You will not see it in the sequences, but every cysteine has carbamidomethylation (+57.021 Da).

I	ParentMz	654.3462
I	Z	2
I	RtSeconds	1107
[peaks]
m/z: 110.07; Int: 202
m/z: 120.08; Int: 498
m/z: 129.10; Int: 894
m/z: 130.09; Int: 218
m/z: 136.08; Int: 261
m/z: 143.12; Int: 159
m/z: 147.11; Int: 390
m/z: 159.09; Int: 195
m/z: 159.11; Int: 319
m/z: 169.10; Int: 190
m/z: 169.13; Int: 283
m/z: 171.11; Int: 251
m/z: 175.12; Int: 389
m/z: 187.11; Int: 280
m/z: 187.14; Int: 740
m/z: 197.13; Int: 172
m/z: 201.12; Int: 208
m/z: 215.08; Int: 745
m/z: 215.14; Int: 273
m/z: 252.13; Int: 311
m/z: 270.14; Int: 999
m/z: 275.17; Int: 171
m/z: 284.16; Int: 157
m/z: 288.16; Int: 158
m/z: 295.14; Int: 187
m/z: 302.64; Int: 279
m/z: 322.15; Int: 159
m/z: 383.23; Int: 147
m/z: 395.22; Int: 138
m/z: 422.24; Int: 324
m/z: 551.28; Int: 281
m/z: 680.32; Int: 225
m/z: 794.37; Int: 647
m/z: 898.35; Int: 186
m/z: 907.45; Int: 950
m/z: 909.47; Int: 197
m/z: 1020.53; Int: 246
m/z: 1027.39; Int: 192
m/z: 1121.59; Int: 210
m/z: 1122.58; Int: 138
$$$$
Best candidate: VSTILNEEFQK (99%)
Molecular formula: C58H94N14O20
Mass error: +0.7 ppm
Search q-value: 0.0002
From protein: 2-oxoglutarate dehydrogenase, mitochondrial (LOC100839262, I1IX47)
Residues: 546-556
Species: Brachypodium distachyon
Order not fixed by the main ion series: V1-S2
What each peak is: {"imm(F)": 120.08, "y1-H2O": 129.10, "y1-NH3": 130.09, "y1": 147.11, "a2": 159.11, "b2-H2O": 169.10, "b2": 187.11, "internal TI-CO": 187.14, "internal TI-H2O": 197.13, "internal TI": 215.14, "b3-H2O": 270.14, "y2": 275.17, "b3": 288.16, "b4-H2O": 383.23, "y3": 422.24, "y4": 551.28, "y5": 680.32, "y6": 794.37, "y7": 907.45, "y8": 1020.53, "y9": 1121.59}

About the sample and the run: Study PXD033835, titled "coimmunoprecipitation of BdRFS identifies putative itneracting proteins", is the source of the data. The sample was taken from Brachypodium distachyon. Sample details: material: leaf; health: healthy; extract: co-immunoprecipitation eluate, in-gel trypsin digest. The digesting enzyme was trypsin. Instrument: Q Exactive HF; fragmentation: HCD.